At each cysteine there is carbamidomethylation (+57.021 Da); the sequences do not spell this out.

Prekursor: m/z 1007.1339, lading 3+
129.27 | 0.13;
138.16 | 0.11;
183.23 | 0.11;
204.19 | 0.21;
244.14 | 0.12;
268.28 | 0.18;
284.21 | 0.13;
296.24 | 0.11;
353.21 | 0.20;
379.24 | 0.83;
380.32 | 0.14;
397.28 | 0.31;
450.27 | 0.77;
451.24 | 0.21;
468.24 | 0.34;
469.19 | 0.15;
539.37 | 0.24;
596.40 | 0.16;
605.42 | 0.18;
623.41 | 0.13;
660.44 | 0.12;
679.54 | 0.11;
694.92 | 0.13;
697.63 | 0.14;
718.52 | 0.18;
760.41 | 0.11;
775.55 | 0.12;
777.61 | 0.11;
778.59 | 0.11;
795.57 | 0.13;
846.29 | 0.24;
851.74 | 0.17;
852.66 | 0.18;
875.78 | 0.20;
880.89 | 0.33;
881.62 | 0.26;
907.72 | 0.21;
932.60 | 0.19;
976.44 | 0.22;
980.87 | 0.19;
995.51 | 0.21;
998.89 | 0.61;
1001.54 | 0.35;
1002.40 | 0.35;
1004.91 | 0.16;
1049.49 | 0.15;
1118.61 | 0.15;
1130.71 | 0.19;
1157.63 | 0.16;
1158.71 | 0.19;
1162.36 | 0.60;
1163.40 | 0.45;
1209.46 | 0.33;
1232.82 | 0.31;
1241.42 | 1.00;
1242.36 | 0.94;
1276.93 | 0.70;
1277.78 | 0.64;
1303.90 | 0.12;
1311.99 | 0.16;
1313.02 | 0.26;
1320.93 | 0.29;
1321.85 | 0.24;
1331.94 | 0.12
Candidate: [Gln->pyro-Glu]-QAITAAGTGCM[Oxidation]AALDAEHYLQEIGSQEGK, probability 0.90
Error: +3.3 ppm | Intensity explained: 43% | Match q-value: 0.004 | Residues whose order the peaks leave open: Q1-A2, G9-L14, D15-E17, H18-E22, G24-E27, G28-K29
Labelled peaks: 183.23 (b2) | 204.19 (y2) | 268.28 (a3) | 296.24 (b3) | 379.24 (b4-H2O) | 380.32 (b4-H2O iso1) | 397.28 (b4) | 450.27 (b5-H2O) | 451.24 (b5-H2O iso1) | 468.24 (b5) | 539.37 (b6) | 596.40 (b7) | 605.42 (y6) | 694.92 (y12++) | 718.52 (y7) | 851.74 (y24+++) | 852.66 (y15++) | 1001.54 (precursor-H2O+++) | 1162.36 (y21++) | 1241.42 (y23++) | 1276.93 (y24++) | 1311.99 (y25++)

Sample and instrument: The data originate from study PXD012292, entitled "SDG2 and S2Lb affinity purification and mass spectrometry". The sample derives from Arabidopsis thaliana. Sample conditions: material: seedlings; time: 10 days old. Enzymatic digestion was performed using trypsin. Tandem mass spectra were obtained on Orbitrap Fusion. Fragment masses are of low resolution, good to about 0.5 m/z.